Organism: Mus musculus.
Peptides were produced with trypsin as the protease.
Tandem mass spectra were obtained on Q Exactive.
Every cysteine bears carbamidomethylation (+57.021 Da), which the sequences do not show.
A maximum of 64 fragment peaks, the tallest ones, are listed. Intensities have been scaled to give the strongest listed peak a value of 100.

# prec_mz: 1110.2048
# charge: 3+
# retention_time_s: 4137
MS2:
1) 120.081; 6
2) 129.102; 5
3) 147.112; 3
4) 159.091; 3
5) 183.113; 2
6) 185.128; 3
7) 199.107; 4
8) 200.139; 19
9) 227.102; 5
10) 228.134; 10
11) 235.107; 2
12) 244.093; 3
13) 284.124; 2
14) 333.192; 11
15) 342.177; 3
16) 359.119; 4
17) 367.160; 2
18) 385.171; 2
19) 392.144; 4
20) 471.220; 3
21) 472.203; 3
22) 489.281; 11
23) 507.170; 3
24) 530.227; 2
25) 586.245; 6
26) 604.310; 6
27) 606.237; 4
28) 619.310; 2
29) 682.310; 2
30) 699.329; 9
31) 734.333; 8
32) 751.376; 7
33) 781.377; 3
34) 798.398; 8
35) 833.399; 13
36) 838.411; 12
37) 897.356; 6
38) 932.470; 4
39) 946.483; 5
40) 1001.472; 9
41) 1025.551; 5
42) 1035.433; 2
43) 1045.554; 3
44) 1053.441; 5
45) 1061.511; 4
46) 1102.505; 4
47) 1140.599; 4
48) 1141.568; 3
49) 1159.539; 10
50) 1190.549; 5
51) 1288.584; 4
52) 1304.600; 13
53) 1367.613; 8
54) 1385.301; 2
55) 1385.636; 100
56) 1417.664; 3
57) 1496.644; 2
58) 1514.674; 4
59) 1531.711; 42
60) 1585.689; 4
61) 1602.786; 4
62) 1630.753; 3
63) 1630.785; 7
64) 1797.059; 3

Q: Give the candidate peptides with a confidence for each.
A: NINEDIVKVDFEDVIAEPEGTYSFDGVWK
How sure: 99%
Also possible: none

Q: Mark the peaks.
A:
y1	147.112
y2	333.192
y4	489.281
y5	604.310
y6	751.376
y7	838.411
y8	1001.472
y10	1159.539
y11	1288.584
y12	1385.636
y13	1514.674
b2	228.134
b3	342.177
b4	471.220
b5	586.245
b6	699.329
b7	798.398
b9	1025.551
b10	1140.599
b13	1531.711
b14	1630.785
y1-18	129.102
y12-18	1367.613
b6-17	682.310
b7-17	781.377
a2	200.139
int(IA)	185.128
int(EP-28)	199.107
int(EP)	227.102
int(SF)	235.107
int(NE)	244.093
int(PEG)	284.124
int(NED)	359.119
int(PEGT)	385.171
int(DFE)	392.144
int(INED)	472.203
int(DFED)	507.170
imm F	120.081
imm W	159.091

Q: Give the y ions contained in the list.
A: y1, y2, y4, y5, y6, y7, y8, y10, y11, y12 and y13.

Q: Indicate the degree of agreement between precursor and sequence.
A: The calculated value is m/z 1110.2014, and the resulting error is +3.1 ppm.